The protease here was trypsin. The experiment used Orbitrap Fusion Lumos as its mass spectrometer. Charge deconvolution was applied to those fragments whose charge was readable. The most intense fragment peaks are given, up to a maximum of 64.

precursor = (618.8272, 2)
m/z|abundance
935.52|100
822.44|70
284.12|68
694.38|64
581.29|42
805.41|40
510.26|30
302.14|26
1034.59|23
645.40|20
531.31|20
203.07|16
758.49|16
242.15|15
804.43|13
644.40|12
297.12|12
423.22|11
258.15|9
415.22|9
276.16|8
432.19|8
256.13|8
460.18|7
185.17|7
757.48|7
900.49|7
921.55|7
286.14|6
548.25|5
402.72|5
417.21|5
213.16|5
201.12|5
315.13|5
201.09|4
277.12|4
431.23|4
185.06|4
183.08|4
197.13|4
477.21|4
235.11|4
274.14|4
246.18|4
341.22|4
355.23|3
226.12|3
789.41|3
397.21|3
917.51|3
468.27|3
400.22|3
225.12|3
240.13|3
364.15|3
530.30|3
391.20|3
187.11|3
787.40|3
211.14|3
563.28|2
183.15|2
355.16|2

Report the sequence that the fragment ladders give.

Given a precursor m/z of 618.8272 and a charge of 2+, the neutral mass equals 1235.640 Da.

y series | from C-terminus | start H2O + H+ (19.018):
y2 276.16: +257.14 = maybe E + K, or R + T; order not shown
y3 423.22: +147.06 = F
y4 510.26: +87.04 = S
y5 581.29: +71.03 = A
y6 694.38: +113.09 = L/I
y7 822.44: +128.06 = Q
y8 935.52: +113.08 = L/I
y9 1034.59: +99.07 = V
Intact peptide (MH+) less the final y ion: 202.06 = maybe D + S; order not shown

b series read N-terminus first; origin at a proton (1.007):
b2 203.07: +202.06 = maybe A + M, or C + V, or D + S; order not shown
b3 302.14: +99.07 = V
b4 415.22: +113.08 = L/I

Partial sequence: <202.06>VLQLASF<257.14>. Each L may be isoleucine.

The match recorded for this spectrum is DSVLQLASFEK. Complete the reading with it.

- DS: calculated 202.059, observed 202.06
- EK: calculated 257.138, observed 257.14
Whole peptide: calculated 1235.640 Da, measured 1235.640.

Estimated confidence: firm
Ions assigned: 276.16 (y2 +EK), 423.22 (y3 +F), 510.26 (y4 +S), 581.29 (y5 +A), 694.38 (y6 +L), 822.44 (y7 +Q), 935.52 (y8 +L), 468.27 (y8++), 1034.59 (y9 +V), 203.07 (b2 +DS), 302.14 (b3 +V), 415.22 (b4 +L), 258.15 (y2-H2O), 563.28 (y5-H2O), 804.43 (y7-H2O), 805.41 (y7-NH3), 402.72 (y7-H2O++), 917.51 (y8-H2O), 185.06 (b2-H2O), 284.12 (b3-H2O), 397.21 (b4-H2O), 274.14 (a3), 185.17 (int. VL-CO), 187.11 (int. SV), 213.16 (int. VL), 235.11 (int. SF), 242.15 (int. LQ), 341.22 (int. VLQ), 355.23 (int. LQL), 364.15 (int. SFE)